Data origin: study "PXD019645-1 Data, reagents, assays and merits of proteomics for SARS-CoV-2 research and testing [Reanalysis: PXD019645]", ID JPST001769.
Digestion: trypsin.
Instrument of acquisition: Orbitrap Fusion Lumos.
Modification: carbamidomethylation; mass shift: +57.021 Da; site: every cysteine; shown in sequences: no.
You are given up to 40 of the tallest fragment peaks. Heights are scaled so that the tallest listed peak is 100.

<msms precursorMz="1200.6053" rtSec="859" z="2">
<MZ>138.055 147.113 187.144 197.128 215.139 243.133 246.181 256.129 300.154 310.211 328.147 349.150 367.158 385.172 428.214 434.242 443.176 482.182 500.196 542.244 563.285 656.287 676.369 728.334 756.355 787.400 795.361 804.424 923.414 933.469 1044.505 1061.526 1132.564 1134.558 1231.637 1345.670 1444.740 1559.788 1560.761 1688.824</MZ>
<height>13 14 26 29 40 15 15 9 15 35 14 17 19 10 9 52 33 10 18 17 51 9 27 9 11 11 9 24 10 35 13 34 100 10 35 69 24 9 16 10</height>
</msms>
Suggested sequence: ITLEGPTEDVNVAQEQIEGMVK [firm, 99%]
Modified residues: none
Monoisotopic mass: 2399.1890 Da
Share of listed intensity explained: 84%
Measured neutral mass: 2399.196 Da
Ions assigned:
| m/z | ion |
|---|---|
| 147.113 | y1 |
| 187.144 | a2 |
| 197.128 | b2-H2O |
| 215.139 | b2 |
| 243.133 | internal-LE |
| 246.181 | y2 |
| 256.129 | internal-GPT |
| 300.154 | internal-LEG |
| 310.211 | b3-H2O |
| 328.147 | internal-PTE |
| 385.172 | internal-EGPT |
| 428.214 | internal-DVNV |
| 434.242 | y4 |
| 443.176 | internal-PTED |
| 542.244 | internal-PTEDV |
| 563.285 | y5 |
| 656.287 | internal-PTEDVN |
| 676.369 | y6 |
| 787.400 | y7-NH3 |
| 804.424 | y7 |
| 933.469 | y8 |
| 1044.505 | y9-NH3 |
| 1061.526 | y9 |
| 1132.564 | y10 |
| 1231.637 | y11 |
| 1345.670 | y12 |
| 1444.740 | y13 |
| 1688.824 | y15 |